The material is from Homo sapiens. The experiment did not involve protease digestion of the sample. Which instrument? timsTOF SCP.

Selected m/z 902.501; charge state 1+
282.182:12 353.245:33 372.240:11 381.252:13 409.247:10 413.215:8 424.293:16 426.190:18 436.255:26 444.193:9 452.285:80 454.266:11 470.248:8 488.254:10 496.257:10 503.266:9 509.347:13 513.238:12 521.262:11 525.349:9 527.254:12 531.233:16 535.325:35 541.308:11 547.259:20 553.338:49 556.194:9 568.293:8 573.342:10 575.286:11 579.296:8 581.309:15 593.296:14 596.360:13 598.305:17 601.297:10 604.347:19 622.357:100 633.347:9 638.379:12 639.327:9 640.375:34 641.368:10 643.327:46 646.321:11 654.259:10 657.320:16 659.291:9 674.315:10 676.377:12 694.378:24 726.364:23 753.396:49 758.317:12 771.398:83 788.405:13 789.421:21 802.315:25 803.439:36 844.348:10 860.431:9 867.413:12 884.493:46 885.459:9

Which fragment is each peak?
593.296 y6 | 803.439 y8 | 381.252 b4 | 452.285 b5 | 553.338 b6 | 640.375 b7 | 771.398 b8 | 575.286 y6-18 | 535.325 b6-18 | 622.357 b7-18 | 753.396 b8-18 | 424.293 a5 | 525.349 a6 | 884.493 parent-18 | 885.459 parent-17 | 282.182 int. PLA | 454.266 int. PLAAT | 541.308 int. PLAATS | 641.368 b7 isotope

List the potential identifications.
  VPLAATSML | confident

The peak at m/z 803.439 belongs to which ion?
Identity of m/z 803.439: y8 - the last 8 residues (PLAATSML), charge 1+.